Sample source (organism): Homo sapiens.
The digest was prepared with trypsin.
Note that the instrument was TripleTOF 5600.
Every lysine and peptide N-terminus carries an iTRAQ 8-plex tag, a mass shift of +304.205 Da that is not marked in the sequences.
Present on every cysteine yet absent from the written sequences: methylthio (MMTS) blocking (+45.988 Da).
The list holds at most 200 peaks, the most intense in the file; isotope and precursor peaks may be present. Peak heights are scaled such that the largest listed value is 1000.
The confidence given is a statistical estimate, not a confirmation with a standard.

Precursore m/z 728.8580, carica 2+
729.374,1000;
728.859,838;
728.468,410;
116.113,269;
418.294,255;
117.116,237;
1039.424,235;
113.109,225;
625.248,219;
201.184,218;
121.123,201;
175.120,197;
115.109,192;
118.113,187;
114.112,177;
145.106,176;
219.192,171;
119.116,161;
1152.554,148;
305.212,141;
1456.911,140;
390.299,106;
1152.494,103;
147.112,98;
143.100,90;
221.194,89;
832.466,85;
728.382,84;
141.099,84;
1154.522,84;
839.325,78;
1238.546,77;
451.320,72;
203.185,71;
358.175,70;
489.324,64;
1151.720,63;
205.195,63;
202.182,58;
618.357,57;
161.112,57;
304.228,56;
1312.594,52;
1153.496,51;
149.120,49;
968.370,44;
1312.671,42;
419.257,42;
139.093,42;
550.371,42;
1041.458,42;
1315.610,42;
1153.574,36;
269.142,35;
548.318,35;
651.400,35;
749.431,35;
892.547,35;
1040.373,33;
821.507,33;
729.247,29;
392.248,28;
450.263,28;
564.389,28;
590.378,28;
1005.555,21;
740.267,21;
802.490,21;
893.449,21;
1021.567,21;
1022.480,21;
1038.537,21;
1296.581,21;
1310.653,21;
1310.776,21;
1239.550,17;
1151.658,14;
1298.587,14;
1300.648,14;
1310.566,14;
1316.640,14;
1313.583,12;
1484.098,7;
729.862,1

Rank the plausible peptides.
IAEVDCTAER
Conf.: 0.99

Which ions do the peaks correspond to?
175.12 -> y1, 625.25 -> y5, 740.27 -> y6, 839.33 -> y7, 968.37 -> y8, 1039.42 -> y9, 418.29 -> b1, 489.32 -> b2, 832.47 -> b5, 1153.57 -> b8, 358.18 -> y3-NH3, 390.30 -> a1, 590.38 -> a3, 728.86 -> prec++, 305.21 -> whole tag, 113.11 -> reporter, 114.11 -> reporter, 115.11 -> reporter, 116.11 -> reporter, 117.12 -> reporter, 118.11 -> reporter, 119.12 -> reporter

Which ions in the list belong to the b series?
b1, b2, b5 and b8.

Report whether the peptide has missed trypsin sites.
No site was missed.